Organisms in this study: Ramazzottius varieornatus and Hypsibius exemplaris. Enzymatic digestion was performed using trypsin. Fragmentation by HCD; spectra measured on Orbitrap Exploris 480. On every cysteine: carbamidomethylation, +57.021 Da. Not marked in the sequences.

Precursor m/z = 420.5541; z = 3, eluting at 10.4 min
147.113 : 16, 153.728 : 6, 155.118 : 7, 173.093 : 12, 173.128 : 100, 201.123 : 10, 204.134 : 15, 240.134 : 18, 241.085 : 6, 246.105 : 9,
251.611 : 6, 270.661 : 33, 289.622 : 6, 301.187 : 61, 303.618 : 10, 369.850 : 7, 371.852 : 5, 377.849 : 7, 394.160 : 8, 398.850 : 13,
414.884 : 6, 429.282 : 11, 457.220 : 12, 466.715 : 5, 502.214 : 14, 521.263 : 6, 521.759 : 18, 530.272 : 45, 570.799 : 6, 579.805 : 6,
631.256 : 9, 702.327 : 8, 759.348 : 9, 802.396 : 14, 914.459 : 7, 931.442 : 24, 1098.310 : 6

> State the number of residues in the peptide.
11 amino acid residues.

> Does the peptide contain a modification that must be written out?
Negative.

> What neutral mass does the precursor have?
Take the m/z, subtract 1.00728, multiply what remains by 3, and you get 1258.640 Da.

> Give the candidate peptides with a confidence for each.
1. TVKEEDEKPGK (0.99)

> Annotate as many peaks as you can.
147.113 y1, 173.128 a2, 201.123 b2, 204.134 y2, 270.661 y5-18^2+, 301.187 y3, 429.282 y4, 457.220 y8-18^2+, 502.214 internal KEED, 521.263 y9-18^2+, 521.759 y9-17^2+, 530.272 y9^2+, 570.799 y10-18^2+, 579.805 y10^2+, 702.327 b6, 802.396 y7, 931.442 y8

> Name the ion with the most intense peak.
What appears at m/z 173.128 is a2, namely the first 2 residues (TV), charge 1+, minus CO.

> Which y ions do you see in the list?
y1, y2, y3, y4, y7, y8, y9 and y10.